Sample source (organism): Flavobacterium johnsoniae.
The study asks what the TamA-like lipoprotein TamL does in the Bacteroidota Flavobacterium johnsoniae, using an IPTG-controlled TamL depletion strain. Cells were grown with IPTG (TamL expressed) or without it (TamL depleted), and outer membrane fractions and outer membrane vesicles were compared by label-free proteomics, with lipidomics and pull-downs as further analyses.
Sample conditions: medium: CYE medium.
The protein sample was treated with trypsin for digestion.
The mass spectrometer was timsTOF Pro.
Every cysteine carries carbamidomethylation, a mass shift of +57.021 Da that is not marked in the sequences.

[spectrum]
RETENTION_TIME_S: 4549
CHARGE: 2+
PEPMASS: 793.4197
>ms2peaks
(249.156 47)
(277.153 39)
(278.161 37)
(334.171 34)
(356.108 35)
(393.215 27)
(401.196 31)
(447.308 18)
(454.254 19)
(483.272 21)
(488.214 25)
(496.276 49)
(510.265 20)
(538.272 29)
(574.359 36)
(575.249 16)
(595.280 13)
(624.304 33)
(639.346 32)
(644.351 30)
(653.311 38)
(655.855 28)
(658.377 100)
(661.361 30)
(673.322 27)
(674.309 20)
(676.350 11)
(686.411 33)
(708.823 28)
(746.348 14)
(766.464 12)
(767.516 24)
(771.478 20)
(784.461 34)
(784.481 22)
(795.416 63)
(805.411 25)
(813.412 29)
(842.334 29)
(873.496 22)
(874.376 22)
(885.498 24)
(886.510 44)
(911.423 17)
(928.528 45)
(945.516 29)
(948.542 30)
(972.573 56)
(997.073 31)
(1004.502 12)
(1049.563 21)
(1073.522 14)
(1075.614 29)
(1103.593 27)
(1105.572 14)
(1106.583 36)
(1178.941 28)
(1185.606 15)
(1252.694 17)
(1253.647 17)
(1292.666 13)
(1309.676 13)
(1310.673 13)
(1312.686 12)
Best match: YIGFGYNLPDSVLK
Est. probability: 0.90
Modified residues: none
Formula: C76H112N16O21
Theoretical neutral mass: 1584.8188 Da
Matched intensity: 20%
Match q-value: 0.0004
Protein's organism: Flavobacterium johnsoniae
Precursor neutral mass: 1584.825 Da
Matched peaks: 658.377 is y6, 885.498 is y8, 1105.572 is y10, 1309.676 is y12, 277.153 is b2, 334.171 is b3, 538.272 is b5, 1292.666 is y12-NH3, 911.423 is b8-NH3, 249.156 is a2, 510.265 is a5, 1310.673 is y12 iso1